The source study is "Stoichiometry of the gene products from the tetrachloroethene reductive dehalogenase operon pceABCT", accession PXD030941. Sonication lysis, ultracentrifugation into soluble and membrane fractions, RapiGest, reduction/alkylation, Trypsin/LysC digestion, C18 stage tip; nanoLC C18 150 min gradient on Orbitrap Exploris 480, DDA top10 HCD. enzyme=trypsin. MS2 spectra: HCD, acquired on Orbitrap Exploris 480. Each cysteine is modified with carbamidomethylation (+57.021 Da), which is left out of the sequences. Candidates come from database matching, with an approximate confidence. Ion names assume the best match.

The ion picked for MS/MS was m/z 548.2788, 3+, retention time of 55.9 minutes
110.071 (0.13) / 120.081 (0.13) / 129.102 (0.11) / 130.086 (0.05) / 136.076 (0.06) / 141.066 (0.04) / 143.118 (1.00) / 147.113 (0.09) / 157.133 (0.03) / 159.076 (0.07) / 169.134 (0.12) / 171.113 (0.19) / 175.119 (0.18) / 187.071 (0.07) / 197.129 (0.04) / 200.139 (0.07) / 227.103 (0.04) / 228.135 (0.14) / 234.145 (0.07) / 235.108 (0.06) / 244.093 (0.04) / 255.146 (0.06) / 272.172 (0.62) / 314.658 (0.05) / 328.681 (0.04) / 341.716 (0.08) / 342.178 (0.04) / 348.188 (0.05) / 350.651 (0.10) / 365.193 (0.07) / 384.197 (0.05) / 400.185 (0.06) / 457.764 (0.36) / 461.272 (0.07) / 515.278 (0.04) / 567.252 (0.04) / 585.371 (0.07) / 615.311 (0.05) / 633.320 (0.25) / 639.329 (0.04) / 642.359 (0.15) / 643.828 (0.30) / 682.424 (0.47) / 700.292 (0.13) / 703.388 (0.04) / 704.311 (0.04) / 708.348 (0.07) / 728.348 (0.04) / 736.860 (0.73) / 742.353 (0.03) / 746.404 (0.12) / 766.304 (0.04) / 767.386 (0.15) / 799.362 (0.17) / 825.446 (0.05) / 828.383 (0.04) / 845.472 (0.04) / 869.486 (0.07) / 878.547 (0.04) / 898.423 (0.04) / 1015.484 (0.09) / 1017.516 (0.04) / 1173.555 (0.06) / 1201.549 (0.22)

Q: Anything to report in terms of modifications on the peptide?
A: No, nothing to report.

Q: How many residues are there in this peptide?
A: A total of 15 residues.

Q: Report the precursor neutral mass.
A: 1641.815 Da, from (m/z − 1.00728) × 3.

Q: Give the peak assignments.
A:
175.119: y1
272.172: y2
457.764: y7^2
515.278: y8^2
615.311: y10^2
643.828: y11^2
708.348: y12^2
736.860: y13^2
171.113: b2
228.135: b3
255.146: y2-NH3
314.658: y5-NH3^2
728.348: y13-NH3^2
143.118: a2
200.139: a3
159.076: GE-CO internal
187.071: GE internal
227.103: EP internal
244.093: GEG internal
120.081: imm F

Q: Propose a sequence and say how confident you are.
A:
1. GIGEGAEDLRPFEPR, 0.99

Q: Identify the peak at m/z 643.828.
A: Ion y11^2 is the peak at m/z 643.828: the last 11 residues (GAEDLRPFEPR), charge 2+.

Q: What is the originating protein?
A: Signal recognition particle receptor FtsY (ftsY, A0A857DH81), residues 281 to 295.

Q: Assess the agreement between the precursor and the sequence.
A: The deviation from the calculated m/z of 548.2776 is +2.1 ppm.

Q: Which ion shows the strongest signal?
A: The ion a2 gives the peak at m/z 143.118; it corresponds to the first 2 residues (GI), charge 1+, minus CO.